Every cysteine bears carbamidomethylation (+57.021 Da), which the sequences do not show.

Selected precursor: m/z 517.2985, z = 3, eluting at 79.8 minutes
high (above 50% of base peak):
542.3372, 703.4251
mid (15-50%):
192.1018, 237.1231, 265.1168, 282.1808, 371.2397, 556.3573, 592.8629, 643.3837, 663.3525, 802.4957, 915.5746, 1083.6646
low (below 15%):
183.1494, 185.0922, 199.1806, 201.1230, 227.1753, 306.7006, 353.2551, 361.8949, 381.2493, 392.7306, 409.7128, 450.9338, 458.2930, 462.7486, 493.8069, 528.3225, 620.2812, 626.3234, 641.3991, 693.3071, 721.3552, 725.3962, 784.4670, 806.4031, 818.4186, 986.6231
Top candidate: YTTTPALVFGKPVR (confidence 0.99)
Formula: C73H116N18O19
Monoisotopic mass: 1548.8664 Da
Explained intensity: 63%
Bonds covered: 9 of 13
Taxon: Homo sapiens
Stretches of unproven order: Y1-T2, G10-K11, P12-R14
Matched peaks: 542.3372 (y10++); 703.4251 (y6); 802.4957 (y7); 1083.6646 (y10); 237.1231 (a2); 556.3573 (y5); 915.5746 (y8); 282.1808 (internal-PAL); 643.3837 (y12++); 592.8629 (y11++); 371.2397 (y3); 265.1168 (b2); 986.6231 (y9); 381.2493 (internal-PALV); 458.2930 (y8++); 493.8069 (y9++)

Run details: This one is from Homo sapiens. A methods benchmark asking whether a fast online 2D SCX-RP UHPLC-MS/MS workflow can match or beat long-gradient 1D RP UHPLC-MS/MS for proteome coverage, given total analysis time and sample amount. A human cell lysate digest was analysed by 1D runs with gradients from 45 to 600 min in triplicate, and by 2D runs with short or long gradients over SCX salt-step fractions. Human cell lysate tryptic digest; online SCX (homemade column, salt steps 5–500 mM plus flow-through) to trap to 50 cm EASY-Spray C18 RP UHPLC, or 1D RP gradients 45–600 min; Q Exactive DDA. Ions fragmented via HCD.